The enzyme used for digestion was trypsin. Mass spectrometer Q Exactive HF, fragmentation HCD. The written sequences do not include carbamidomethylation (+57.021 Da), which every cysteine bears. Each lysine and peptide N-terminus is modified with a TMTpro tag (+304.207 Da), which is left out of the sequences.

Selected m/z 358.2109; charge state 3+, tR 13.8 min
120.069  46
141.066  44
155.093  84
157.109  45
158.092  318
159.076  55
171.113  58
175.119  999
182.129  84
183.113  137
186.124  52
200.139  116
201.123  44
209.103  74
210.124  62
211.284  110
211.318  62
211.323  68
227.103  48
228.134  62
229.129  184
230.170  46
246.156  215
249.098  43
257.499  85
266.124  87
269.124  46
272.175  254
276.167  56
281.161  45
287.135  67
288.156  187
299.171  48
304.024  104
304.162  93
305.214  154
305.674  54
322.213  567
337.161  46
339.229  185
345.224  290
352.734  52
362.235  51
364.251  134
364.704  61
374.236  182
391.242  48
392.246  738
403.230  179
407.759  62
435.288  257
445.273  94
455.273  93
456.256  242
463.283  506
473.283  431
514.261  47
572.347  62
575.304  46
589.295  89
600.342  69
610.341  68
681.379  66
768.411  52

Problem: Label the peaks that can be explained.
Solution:
157.109: y1-H2O+
158.092: y1-NH3+
171.113: internal-VA
175.119: y1+
200.139: internal-QV-CO
209.103: internal-AH
228.134: internal-QV
229.129: y2-NH3+
246.156: y2+
266.124: internal-HQ
299.171: internal-QVA
305.214: tag ion
305.674: y5++
337.161: internal-AHQ
345.224: y3+
364.251: a1+
364.704: b4++
392.246: b1+
435.288: a2+
445.273: b2-H2O+
455.273: y4-H2O+
456.256: y4-NH3+
463.283: b2+
473.283: y4+
572.347: a3+
600.342: b3+
610.341: y5+
681.379: y6+

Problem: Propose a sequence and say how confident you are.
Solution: SAHQVAR (99%)